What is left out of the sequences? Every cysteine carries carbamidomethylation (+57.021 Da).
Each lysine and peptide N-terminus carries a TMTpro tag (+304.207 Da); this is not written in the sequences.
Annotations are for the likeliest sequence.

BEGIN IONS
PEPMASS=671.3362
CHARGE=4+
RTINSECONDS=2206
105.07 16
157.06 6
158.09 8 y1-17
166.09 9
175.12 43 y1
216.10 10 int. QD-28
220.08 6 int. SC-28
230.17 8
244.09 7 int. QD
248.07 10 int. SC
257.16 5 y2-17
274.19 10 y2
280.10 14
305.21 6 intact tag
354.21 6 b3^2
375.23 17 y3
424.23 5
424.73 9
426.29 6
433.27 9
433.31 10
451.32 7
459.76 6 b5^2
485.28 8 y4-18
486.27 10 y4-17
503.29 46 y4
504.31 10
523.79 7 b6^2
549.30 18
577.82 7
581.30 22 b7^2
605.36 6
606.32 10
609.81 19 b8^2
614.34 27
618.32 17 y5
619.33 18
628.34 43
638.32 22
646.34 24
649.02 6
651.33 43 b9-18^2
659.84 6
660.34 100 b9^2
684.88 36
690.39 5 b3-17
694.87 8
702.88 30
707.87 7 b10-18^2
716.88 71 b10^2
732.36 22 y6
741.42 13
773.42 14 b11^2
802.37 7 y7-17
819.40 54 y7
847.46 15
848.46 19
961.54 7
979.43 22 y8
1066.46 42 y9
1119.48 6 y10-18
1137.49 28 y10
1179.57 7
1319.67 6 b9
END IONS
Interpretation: M(+15.99)VRPNQDGTLIASCSNDQTVR
Confidence in the match: confident, 99%
Modified residues: oxidation on M1
Molecular formula: C102[13C]7H185N33[15N]2O39S2
Calculated monoisotopic mass: 2681.3186 Da
Precursor error: -1.1 ppm
Share of listed intensity explained: 61%
Bonds covered: 17 of 20
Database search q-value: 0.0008
From protein: Platelet-activating factor acetylhydrolase IB subunit beta (PAFAH1B1, P43034)
Location: 239-259
Measured neutral mass: 2681.316 Da
Residues the ladder does not order: M1-R3, P4-N5

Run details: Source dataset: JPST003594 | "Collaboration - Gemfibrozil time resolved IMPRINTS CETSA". Taxonomy: Homo sapiens. Time-resolved IMPRINTS-CETSA (thermal shift proteomics) study of PC3 prostate cancer cells treated with 1 mM gemfibrozil, to find proteins whose thermal stability changes over time after treatment. DMSO control and four treatment times (30 min, 2 h, 6 h, 12 h) in three biological replicates were TMT16-multiplexed per heating temperature and fractionated before LC-MS. Sample details: strain: PC3; fraction: 5. Protein digestion was performed with trypsin. The mass spectrometer used was Q Exactive, with HCD as the fragmentation method.